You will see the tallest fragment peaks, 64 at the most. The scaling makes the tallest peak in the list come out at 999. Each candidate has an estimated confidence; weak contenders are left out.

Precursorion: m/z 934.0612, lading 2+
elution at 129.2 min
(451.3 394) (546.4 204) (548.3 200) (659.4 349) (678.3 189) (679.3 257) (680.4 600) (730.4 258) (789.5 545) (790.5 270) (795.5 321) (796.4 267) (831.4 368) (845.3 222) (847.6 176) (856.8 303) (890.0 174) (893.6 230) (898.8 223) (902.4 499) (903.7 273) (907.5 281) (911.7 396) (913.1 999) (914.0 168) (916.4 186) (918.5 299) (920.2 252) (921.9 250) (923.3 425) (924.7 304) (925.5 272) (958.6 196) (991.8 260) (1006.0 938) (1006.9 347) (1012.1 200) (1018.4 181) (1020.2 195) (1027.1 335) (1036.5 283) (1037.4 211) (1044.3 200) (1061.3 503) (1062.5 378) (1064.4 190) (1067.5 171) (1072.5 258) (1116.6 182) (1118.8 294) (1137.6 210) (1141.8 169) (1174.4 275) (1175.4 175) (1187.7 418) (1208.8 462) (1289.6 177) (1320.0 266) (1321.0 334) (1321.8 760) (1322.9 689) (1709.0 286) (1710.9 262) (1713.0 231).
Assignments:
m/z 451.3: y1
m/z 546.4: b3
m/z 659.4: b4
m/z 680.4: y3
m/z 730.4: b5
m/z 795.5: y4
m/z 831.4: b6
m/z 923.3: y5
m/z 924.7: prec-H2O 2+
m/z 1036.5: y6
m/z 1037.4: y6 iso1
m/z 1137.6: y7
m/z 1187.7: b9
m/z 1208.8: y8
m/z 1321.8: y9
m/z 1322.9: y9 iso1
Candidate sequences:
1) (tmtpro)-AGLLATLQDTQK(tmtpro), confident
Modifications: a TMTpro tag on the N-terminus and a TMTpro tag on K12 | Theoretical neutral mass: 1866.1072 Da | Precursor error: +0.4 ppm | Intensity explained: 31% | Backbone bonds with an ion: 8 of 11 | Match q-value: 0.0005 | Protein match: Protein bicaudal D homolog 2 (BICD2, Q8TD16) | Organism: Homo sapiens | Order taken from the database: A1-L3, T10-Q11

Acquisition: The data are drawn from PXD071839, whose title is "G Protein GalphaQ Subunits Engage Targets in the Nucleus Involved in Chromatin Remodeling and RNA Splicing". The sample was taken from Homo sapiens. Sample conditions: strain: HEK293A; material: cells; extract: streptavidin pulldown of biotinylated proteins; multiplexed conditions: Galphaq(Q209L)-TurboID, Galphaq(wild type)-TurboID, TurboID-CaaX control. The protease used was trypsin. The measurements used Orbitrap Fusion as the mass spectrometer and CID for fragmentation. Fragment tolerance: 0.5 m/z.